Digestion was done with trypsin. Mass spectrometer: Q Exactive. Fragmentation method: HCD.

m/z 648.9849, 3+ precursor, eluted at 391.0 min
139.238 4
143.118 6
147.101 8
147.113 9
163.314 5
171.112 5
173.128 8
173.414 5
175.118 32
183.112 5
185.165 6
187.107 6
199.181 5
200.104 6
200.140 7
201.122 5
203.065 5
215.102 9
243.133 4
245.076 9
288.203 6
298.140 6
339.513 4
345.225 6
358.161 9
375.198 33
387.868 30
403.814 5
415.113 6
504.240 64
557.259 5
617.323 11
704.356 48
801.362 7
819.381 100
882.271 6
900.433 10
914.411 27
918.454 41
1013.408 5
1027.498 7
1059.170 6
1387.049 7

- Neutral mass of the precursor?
  1943.933 Da, obtained as 3 × (m/z − 1.00728).

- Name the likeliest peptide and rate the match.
  VAQEELDEIVDSIEAER, firm, 99%

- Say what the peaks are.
  143.118 a2
171.112 b2
173.128 internal SI-CO
175.118 y1
183.112 internal SI-H2O
187.107 internal VD-CO
200.104 internal AQ
201.122 internal SI
203.065 internal DS
215.102 internal VD
243.133 internal EL
245.076 internal DE
358.161 internal ELD
375.198 y3
504.240 y4
557.259 b5
617.323 y5
704.356 y6
801.362 y7-H2O
819.381 y7
900.433 y8-H2O
914.411 b8
918.454 y8
1027.498 b9

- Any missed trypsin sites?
  No missed cleavages.

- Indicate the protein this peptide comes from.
  Major facilitator superfamily (MFS) profile domain-containing protein (TRIADDRAFT_64243, B3S799, Trichoplax adhaerens), residues 251 to 267.